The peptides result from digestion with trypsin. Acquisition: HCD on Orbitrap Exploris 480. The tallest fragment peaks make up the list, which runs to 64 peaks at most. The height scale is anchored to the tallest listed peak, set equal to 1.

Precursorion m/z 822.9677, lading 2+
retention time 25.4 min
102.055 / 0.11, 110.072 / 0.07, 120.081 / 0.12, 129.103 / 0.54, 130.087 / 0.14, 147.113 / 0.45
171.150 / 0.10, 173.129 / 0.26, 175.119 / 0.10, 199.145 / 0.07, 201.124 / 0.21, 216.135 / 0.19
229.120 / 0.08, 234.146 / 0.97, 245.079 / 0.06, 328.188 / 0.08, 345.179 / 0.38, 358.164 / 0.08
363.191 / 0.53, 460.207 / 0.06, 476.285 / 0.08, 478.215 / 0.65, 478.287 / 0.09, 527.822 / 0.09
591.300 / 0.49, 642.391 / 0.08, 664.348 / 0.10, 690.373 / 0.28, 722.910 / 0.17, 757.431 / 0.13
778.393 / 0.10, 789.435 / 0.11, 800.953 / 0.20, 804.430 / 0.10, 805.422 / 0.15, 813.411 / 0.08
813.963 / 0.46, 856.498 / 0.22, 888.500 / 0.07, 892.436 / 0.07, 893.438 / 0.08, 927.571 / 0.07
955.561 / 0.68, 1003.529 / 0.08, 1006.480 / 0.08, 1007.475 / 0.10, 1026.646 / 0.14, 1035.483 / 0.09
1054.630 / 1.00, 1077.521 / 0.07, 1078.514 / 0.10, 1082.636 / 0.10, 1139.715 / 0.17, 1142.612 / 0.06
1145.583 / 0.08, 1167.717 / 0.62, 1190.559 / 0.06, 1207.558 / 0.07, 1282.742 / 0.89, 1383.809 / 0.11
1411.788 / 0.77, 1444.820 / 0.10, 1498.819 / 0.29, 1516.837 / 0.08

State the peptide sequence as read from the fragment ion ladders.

Neutral precursor mass: 1643.921 Da, from m/z 822.9677 at charge 2+.

y series, C-terminal residue first, counted from water plus a proton (19.018):
y1 147.113: +128.095 = K
y2 234.146: +87.033 = S
y3 363.191: +129.045 = E
y4 478.215: +115.024 = D
y5 591.300: +113.085 = L/I
y6 690.373: +99.073 = V
y7 789.435: +99.062 = V
y8 888.500: +99.065 = V
y9 1003.529: +115.029 = D
What is left from the last y ion to MH+: 641.40 = unidentified residues

We read the b series from the N-terminus, starting from a proton (1.007):
b2 201.124: +200.117 = tentatively L/I + S, or T + V, order unknown
b? 642.391: +441.267 = unidentified residues
b? 757.431: +115.040 = D
b? 856.498: +99.067 = V
b? 955.561: +99.063 = V
b? 1054.630: +99.069 = V
b? 1167.717: +113.087 = L/I
b? 1282.742: +115.025 = D
b? 1411.788: +129.046 = E
b? 1498.819: +87.031 = S
From the final b ion to the full peptide (MH+, water subtracted): 128.10 = K

Reading, N- to C-terminus: <200.117><441.267>DVVVLDESK (unresolved stretches are given as masses). Mass does not tell L from I, so L stands for either.

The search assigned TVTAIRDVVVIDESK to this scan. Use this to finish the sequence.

The gap of 200.117 is TV, calculated 200.116.
The gap of 441.267 is TAIR, calculated 441.270.
The whole peptide comes to 1643.909 Da, against 1643.921 measured.

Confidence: 0.99
Fragment ions: [(147.113, "y(1)"), (234.146, "y(2)"), (363.191, "y(3)"), (478.215, "y(4)"), (591.300, "y(5)"), (690.373, "y(6)"), (789.435, "y(7)"), (888.500, "y(8)"), (1003.529, "y(9)"), (1444.820, "y(13)"), (722.910, "y(13)++"), (201.124, "b(2)"), (642.391, "b(6)"), (757.431, "b(7)"), (856.498, "b(8)"), (955.561, "b(9)"), (478.287, "b(9)++"), (1054.630, "b(10)"), (527.822, "b(10)++"), (1167.717, "b(11)"), (1282.742, "b(12)"), (1411.788, "b(13)"), (1498.819, "b(14)"), (129.103, "y(1)-H2O"), (130.087, "y(1)-NH3"), (216.135, "y(2)-H2O"), (345.179, "y(3)-H2O"), (460.207, "y(4)-H2O"), (1142.612, "y(10)-NH3"), (173.129, "a(2)"), (927.571, "a(9)"), (1139.715, "a(11)"), (813.963, "parent-H2O++"), (229.120, "int(ID)"), (245.079, "int(DE)"), (328.188, "int(VID)"), (358.164, "int(IDE)"), (102.055, "immonium E")]
Likely co-fragmented peptide: VVDKGPNGTFELEANNNGMITSR, charge 3, m/z 821.74; its peaks: y(1) 175.119, b(2) 199.145, y(4) 476.285, y(6) 664.348, y(7) 778.393, y(8) 892.436, y(9) 1006.480, y(10) 1077.521